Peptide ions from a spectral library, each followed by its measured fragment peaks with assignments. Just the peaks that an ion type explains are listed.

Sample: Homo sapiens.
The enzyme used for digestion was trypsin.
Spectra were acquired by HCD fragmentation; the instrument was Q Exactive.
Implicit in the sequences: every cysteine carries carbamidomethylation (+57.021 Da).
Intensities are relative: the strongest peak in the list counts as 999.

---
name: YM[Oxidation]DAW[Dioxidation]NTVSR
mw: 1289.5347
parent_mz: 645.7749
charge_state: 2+
masses: [112.087, 136.076, 158.092, 175.119, 245.124, 247.108, 262.151, 263.069, 311.106, 334.106, 361.219, 362.134, 426.132, 462.266, 532.243, 559.285, 564.243, 576.309, 613.775, 776.366, 777.351, 794.378, 847.403, 848.394, 865.415, 962.430, 980.441, 1063.478, 1127.475]
heights: [13, 564, 14, 115, 15, 130, 137, 54, 103, 24, 68, 47, 80, 78, 43, 25, 29, 124, 156, 12, 121, 208, 15, 15, 299, 50, 999, 107, 61]
annotation: ["imm(R-NH3)", "imm(Y)", "y1-NH3", "y1", "y2-NH3", "b2-CH4SO", "y2", "M[Oxidation]D internal", "b2", "M[Oxidation]DA internal", "y3", "b3-CH4SO", "b3", "y4", "y9-CH4SO²⁺", "y5-NH3", "y9²⁺", "y5", "prec-CH4SO²⁺", "y6-H2O", "y6-NH3", "y6", "y7-H2O", "y7-NH3", "y7", "y8-H2O", "y8", "y9-CH4SO", "y9"]
Confidence: 90%

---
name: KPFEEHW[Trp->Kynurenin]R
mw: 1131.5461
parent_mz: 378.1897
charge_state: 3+
masses: [101.108, 102.055, 110.071, 120.081, 175.119, 217.133, 245.128, 249.123, 251.629, 277.118, 335.491, 345.224, 365.193, 371.666, 374.171, 380.673, 454.206, 485.224, 502.251, 502.732, 613.281, 631.293, 742.324, 760.335, 890.383, 907.404]
heights: [53, 79, 202, 272, 303, 666, 236, 83, 80, 85, 74, 46, 238, 95, 79, 47, 358, 62, 362, 464, 57, 475, 133, 931, 76, 999]
annotation: ["a1", "imm(E)", "imm(H)", "imm(F)", "y1", "PF-CO internal", "PF internal", "FE-CO internal", "y3²⁺", "FE internal", "y7³⁺", "a3", "y2", "y5-H2O²⁺", "PFE internal", "y5²⁺", "y6²⁺", "y3-NH3", "y3", "y7²⁺", "y4-H2O", "y4", "y5-H2O", "y5", "y6-NH3", "y6"]
Confidence: 90%